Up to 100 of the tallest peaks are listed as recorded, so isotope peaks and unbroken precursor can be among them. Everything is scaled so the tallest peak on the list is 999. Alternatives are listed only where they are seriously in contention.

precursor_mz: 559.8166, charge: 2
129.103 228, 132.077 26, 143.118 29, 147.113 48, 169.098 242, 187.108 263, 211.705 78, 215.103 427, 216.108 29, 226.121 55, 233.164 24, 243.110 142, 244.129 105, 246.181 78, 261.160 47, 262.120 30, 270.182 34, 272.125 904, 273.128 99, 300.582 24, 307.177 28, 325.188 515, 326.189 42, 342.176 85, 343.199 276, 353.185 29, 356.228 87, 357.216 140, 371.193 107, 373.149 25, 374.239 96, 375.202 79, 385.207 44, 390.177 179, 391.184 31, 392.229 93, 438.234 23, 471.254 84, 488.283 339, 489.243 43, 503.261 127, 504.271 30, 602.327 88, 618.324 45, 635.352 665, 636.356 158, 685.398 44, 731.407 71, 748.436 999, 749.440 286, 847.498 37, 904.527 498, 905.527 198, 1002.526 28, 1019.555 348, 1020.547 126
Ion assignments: 147.11 y1; 246.18 y2; 374.24 y3; 488.28 y4; 635.35 y5; 748.44 y6; 847.50 y7; 904.53 y8; 1019.56 y9; 215.10 b2; 272.13 b3; 371.19 b4; 129.10 y1-H2O; 356.23 y3-H2O; 357.22 y3-NH3; 471.25 y4-NH3; 618.32 y5-NH3; 731.41 y6-NH3; 1002.53 y9-NH3; 353.19 b4-H2O; 187.11 a2; 244.13 a3; 343.20 a4; 233.16 int(IF-CO); 243.11 int(NQ); 261.16 int(IF); 262.12 int(FN); 270.18 int(GVI); 342.18 int(NQV); 375.20 int(IFN); 385.21 int(DGVI); 390.18 int(FNQ); 489.24 int(FNQV); 503.26 int(IFNQ); 216.11 b2 13C; 273.13 b3 13C; 391.18 int(FNQ) 13C; 636.36 y5 13C; 749.44 y6 13C; 905.53 y8 13C
Peptide candidates:
* VDGVIFNQVK [high, 99%]
Formula: C51H83N13O15; Error: +4.9 ppm; Matched intensity: 84%; Backbone bonds with an ion: 9 of 9; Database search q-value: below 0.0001; Order taken from the database: none

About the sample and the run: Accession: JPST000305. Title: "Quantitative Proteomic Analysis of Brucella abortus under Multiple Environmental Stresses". The sample comes from Brucella abortus. Sample details: strain: 104-M; material: cells. Protease for the digest: trypsin. The data come from Q Exactive.